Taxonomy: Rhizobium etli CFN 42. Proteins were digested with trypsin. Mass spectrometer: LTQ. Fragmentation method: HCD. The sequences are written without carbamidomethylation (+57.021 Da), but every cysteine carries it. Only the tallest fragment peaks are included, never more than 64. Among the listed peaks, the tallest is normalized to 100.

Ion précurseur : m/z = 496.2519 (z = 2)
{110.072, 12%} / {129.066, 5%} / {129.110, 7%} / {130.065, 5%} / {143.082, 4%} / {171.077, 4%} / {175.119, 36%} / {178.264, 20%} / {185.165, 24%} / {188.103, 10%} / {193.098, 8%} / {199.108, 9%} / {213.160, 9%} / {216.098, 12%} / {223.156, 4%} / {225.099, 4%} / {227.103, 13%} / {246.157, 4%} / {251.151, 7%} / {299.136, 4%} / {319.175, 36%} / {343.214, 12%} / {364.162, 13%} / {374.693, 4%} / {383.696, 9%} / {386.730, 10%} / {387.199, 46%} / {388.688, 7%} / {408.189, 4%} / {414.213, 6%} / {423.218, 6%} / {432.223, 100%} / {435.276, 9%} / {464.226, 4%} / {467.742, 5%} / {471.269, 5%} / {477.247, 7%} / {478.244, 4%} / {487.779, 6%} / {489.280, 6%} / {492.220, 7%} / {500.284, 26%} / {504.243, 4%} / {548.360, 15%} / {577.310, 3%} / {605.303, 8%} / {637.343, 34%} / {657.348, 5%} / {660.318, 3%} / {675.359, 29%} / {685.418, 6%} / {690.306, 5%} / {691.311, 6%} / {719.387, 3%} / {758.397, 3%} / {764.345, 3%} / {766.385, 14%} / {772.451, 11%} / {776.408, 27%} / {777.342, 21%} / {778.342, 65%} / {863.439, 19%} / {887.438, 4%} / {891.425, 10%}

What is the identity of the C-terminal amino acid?
Arginine [R].

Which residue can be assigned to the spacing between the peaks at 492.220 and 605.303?
The peaks are 113.083 apart, matching leucine or isoleucine (L/I) with residue mass 113.084.

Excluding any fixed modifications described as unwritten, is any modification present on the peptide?
Negative.

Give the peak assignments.
ion	m/z
y1 +R	175.12
y3 +PD	387.20
y4 +I	500.28
y5 +H	637.34
y5++	319.18
y6 +E	766.39
y6++	383.70
y7 +P	863.44
y7++	432.22
y8++ +A	467.74
b2 +GA	129.07
b5 +PEH	492.22
b6 +I	605.30
y6-H2O++	374.69
y7-H2O++	423.22
a5	464.23
a6	577.31
int PE-CO	199.11
int HI-CO	223.16
int PE	227.10
int HI	251.15
int PEH	364.16
int PEHI	477.25
immonium H	110.07

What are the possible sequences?
1. GAPEHIPDR (99%)

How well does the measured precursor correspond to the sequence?
theoretical_mz=496.2514; error=+1.0 ppm.

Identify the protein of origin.
Segregation and condensation protein A (RHE_CH01821, Q2K972), residues 139 to 147.

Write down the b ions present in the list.
b2, b5 and b6.